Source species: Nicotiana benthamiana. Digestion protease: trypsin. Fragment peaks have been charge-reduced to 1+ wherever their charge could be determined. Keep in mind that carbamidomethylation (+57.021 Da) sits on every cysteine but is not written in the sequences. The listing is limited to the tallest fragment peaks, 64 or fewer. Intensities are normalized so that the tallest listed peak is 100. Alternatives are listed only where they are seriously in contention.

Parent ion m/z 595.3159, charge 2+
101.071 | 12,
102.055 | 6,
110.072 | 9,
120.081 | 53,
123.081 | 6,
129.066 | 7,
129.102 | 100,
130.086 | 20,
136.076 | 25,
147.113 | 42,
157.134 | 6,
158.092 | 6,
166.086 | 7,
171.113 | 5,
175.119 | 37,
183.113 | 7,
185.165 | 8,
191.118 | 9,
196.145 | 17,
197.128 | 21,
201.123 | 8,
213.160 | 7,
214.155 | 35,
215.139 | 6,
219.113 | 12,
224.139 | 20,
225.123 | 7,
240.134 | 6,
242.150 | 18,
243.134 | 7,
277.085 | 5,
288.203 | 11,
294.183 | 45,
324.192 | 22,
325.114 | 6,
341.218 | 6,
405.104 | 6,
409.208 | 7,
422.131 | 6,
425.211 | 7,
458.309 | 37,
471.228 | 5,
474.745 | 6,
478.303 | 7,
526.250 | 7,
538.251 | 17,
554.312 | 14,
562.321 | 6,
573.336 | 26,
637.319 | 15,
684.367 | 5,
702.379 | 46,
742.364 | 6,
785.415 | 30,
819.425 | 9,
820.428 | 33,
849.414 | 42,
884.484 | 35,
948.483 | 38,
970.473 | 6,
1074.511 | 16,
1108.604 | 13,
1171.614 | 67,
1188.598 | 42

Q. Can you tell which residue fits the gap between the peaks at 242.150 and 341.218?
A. Between the peaks lies a gap of 99.068, matching valine (V), for which the residue mass is 99.068.

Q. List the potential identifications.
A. QLVM[Oxidation]EDGILR
Match confidence: 99%
Not ruled out: none in contention

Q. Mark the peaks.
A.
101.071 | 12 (a1),
102.055 | 6 (Imm-E),
110.072 | 9 (?),
120.081 | 53 (?),
123.081 | 6 (?),
129.066 | 7 (?),
129.102 | 100 (?),
130.086 | 20 (?),
136.076 | 25 (?),
147.113 | 42 (?),
157.134 | 6 (?),
158.092 | 6 (y1-NH3),
166.086 | 7 (?),
171.113 | 5 (?),
175.119 | 37 (y1),
183.113 | 7 (?),
185.165 | 8 (?),
191.118 | 9 (?),
196.145 | 17 (?),
197.128 | 21 (?),
201.123 | 8 (?),
213.160 | 7 (?),
214.155 | 35 (a2),
215.139 | 6 (?),
219.113 | 12 (?),
224.139 | 20 (b2-H2O),
225.123 | 7 (b2-NH3),
240.134 | 6 (?),
242.150 | 18 (b2),
243.134 | 7 (?),
277.085 | 5 (?),
288.203 | 11 (y2),
294.183 | 45 (?),
324.192 | 22 (b3-NH3),
325.114 | 6 (?),
341.218 | 6 (b3),
405.104 | 6 (?),
409.208 | 7 (?),
422.131 | 6 (?),
425.211 | 7 (y7++),
458.309 | 37 (y4),
471.228 | 5 (b4-NH3),
474.745 | 6 (y8++),
478.303 | 7 (?),
526.250 | 7 (?),
538.251 | 17 (?),
554.312 | 14 (?),
562.321 | 6 (?),
573.336 | 26 (y5),
637.319 | 15 (?),
684.367 | 5 (y6-H2O),
702.379 | 46 (y6),
742.364 | 6 (?),
785.415 | 30 (y7-CH4SO),
819.425 | 9 (?),
820.428 | 33 (?),
849.414 | 42 (y7),
884.484 | 35 (y8-CH4SO),
948.483 | 38 (y8),
970.473 | 6 (?),
1074.511 | 16 (?),
1108.604 | 13 (?),
1171.614 | 67 (?),
1188.598 | 42 (?)

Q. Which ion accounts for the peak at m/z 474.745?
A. For m/z 474.745, the assignment is y8++: the last 8 residues (VMEDGILR), charge 2+.

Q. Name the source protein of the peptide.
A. CCR4-NOT transcription complex subunit 10 (LOC104228276, A0A1U7WWH0, Nicotiana sylvestris), residues 528 to 537 (other genes whose proteins hold it: 2).

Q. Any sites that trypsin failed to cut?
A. Missed cleavages: none.